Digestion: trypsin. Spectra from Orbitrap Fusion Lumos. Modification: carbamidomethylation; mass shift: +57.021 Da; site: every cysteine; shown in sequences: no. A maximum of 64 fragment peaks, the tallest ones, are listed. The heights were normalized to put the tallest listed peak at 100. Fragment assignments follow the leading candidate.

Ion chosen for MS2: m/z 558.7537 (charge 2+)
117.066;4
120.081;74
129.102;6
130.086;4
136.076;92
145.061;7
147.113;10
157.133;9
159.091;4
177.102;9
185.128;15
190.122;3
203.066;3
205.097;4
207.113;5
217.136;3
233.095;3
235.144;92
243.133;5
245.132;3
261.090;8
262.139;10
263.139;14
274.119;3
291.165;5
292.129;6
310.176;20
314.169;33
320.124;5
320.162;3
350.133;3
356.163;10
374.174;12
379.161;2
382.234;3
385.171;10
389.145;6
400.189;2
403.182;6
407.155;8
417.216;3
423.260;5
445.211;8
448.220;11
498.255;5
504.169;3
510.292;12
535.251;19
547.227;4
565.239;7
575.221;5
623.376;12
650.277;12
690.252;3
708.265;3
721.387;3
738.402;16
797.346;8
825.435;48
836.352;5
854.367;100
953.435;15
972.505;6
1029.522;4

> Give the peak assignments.
147.113: y1
262.139: y2
448.220: y3
535.251: y4
650.277: y5
797.346: y6
854.367: y7
953.435: y8
263.139: b2
320.162: b3
129.102: y1-H2O
130.086: y1-NH3
836.352: y7-H2O
235.144: a2
177.102: internal-GF-CO
203.066: internal-DS
205.097: internal-GF
274.119: internal-SW
320.124: internal-GFD
350.133: internal-FDS
389.145: internal-DSW
407.155: internal-GFDS
504.169: internal-DSWD
120.081: imm. F
136.076: imm. Y
159.091: imm. W

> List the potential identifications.
YVGFDSWDK - 99%

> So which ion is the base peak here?
m/z 854.367 is labelled y7, which refers to the last 7 residues (GFDSWDK), charge 1+.

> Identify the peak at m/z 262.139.
The peak at m/z 262.139 is y2: the last 2 residues (DK), charge 1+.

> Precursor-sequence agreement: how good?
The error is +0.4 ppm, given a calculated m/z of 558.7535.

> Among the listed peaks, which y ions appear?
y1, y2, y3, y4, y5, y6, y7 and y8.